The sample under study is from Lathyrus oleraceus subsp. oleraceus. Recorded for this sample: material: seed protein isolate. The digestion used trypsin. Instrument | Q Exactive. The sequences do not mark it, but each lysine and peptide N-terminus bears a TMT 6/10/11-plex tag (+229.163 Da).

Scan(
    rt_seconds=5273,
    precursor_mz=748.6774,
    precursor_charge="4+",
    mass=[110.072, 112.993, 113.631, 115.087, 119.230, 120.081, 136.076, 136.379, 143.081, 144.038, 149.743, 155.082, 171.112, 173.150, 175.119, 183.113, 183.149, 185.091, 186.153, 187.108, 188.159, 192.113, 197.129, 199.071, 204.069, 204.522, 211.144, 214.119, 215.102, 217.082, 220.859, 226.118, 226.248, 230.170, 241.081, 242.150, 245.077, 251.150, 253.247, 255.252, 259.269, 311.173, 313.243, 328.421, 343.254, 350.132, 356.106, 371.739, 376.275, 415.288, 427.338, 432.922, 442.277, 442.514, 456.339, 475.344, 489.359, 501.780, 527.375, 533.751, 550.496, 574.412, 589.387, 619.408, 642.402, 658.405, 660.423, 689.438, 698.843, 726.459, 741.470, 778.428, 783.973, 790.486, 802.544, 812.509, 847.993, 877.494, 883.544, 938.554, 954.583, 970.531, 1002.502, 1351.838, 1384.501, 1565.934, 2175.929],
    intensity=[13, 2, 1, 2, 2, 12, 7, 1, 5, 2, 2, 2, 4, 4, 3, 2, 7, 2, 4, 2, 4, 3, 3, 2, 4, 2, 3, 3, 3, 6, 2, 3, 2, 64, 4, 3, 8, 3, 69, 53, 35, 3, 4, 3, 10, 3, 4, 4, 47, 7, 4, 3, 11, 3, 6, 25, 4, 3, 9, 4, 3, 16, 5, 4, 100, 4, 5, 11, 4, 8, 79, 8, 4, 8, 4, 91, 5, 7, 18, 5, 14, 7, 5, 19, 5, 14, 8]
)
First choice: LLADVAAAVDEEDVGKFTDVVK (99%)
Mods: only the fixed ones
Monoisotopic mass: 2990.6785 Da
Share of listed intensity explained: 61%
Bonds covered: 16 of 21
Protein: Alpha-soluble NSF attachment protein (KIW84_053848, A0A9D4WW82)
Species: Pisum sativum
Precursor neutral mass: 2990.680 Da
Order not fixed by the main ion series: V9-E11, D13-V14, G15-F17
Ions assigned: 376.275 = y1; 475.344 = y2; 574.412 = y3; 689.438 = y4; 790.486 = y5; 1351.838 = y8; 1565.934 = y10; 847.993 = y11++; 343.254 = b1; 456.339 = b2; 527.375 = b3; 642.402 = b4; 741.470 = b5; 812.509 = b6; 883.544 = b7; 954.583 = b8; 115.087 = int AA-CO; 143.081 = int AA; 171.112 = int VA; 187.108 = int DV-CO; 199.071 = int TD-H2O; 214.119 = int AAA; 215.102 = int DV; 217.082 = int TD; 242.150 = int VAA; 245.077 = int DE; 415.288 = int GK; 120.081 = immonium F; 230.170 = tag ion